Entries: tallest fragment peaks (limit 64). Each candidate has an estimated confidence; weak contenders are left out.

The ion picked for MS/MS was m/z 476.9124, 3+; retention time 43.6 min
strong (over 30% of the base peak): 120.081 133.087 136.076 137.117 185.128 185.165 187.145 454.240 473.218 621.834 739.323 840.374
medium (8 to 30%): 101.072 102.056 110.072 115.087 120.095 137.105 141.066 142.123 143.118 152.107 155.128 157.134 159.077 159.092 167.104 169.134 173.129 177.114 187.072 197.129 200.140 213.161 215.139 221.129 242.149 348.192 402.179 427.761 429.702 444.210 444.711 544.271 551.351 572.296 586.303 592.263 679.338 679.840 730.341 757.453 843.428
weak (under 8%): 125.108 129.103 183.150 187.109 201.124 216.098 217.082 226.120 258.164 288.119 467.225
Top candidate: ADVYR(+10.01)DILAC(+57.02)GR(+10.01) - 99%
Elemental formula: C47[13C]12H97N11[15N]8O19S; Calculated mass: 1427.7094 Da; Precursor error: +4.2 ppm; Intensity explained: 25%; Bond coverage: 9 of 11; Protein: Tight junction protein 2 (TJP2, Q9UDY2); Location: 592-603
Annotated peaks:
136.08	Y immonium
159.08	a_2
185.13	y_1
187.07	b_2
242.15	y_2
402.18	y_3
473.22	y_4
572.30	y_9²⁺
586.30	y_5
621.83	y_10²⁺
679.34	y_11²⁺
679.84	y_11²⁺ iso1
730.34	b_6
843.43	b_7

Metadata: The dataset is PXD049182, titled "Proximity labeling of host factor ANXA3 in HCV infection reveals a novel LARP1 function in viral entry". Sample conditions: organism: Homo sapiens; hepatitis C virus; strain: Huh7.5; material: cell lysate streptavidin pull-down; extract: biotinylated proteins, streptavidin enrichment, in-gel trypsin digest. Digestion was done with trypsin. Measured on Q Exactive (HCD).